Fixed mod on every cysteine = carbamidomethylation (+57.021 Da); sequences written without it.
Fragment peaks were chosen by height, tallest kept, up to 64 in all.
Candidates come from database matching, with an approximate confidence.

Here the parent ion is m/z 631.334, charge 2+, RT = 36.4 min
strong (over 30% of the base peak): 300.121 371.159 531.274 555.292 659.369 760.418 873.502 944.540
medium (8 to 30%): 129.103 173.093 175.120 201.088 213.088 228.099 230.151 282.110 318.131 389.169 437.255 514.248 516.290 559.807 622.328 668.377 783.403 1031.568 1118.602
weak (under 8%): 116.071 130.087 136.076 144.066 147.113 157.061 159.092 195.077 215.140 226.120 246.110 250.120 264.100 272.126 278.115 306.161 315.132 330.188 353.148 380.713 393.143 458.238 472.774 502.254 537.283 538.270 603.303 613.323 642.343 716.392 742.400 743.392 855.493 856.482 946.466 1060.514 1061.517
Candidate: [+42.0106]-TSSALTKPQMR
Certainty: 99%
Alternative assignments: nothing close
Modified residues: acetylation on the N-terminus | Chemical formula: C52H92N16O18S | Theoretical neutral mass: 1260.6496 Da | Backbone bonds with an ion: 9 of 10 | Residues whose order the peaks leave open: P8-Q9
Annotation:
175.120  y1
306.161  y2
531.274  y4
659.369  y5
330.188  y5²⁺
760.418  y6
380.713  y6²⁺
873.502  y7
437.255  y7²⁺
944.540  y8
472.774  y8²⁺
1031.568  y9
516.290  y9²⁺
1118.602  y10
559.807  y10²⁺
144.066  b1
318.131  b3
389.169  b4
502.254  b5
603.303  b6
514.248  y4-NH3
642.343  y5-NH3
742.400  y6-H2O
743.392  y6-NH3
855.493  y7-H2O
856.482  y7-NH3
213.088  b2-H2O
300.121  b3-H2O
371.159  b4-H2O
116.071  a1
622.328  p-H2O²⁺
215.140  int LT
226.120  int PQ
228.099  int SSA-H2O
230.151  int TK
246.110  int SSA
Another precursor seems to contribute: AENYDIPPADR, charge 2, m/z 630.80; its peaks: b2 201.088, b3 315.132, y4 458.238, y5 555.292, y6 668.377, y7 783.403, y8 946.466, y9 1060.514

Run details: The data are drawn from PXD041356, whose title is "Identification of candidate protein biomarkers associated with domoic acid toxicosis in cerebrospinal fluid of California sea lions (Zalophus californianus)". The analysed material came from Zalophus californianus. Conditions of this sample: material: cerebrospinal fluid; setting: stranded animals in rehabilitation, collected post-mortem. Enzyme used for proteolysis: trypsin. Acquired on Orbitrap Fusion Lumos.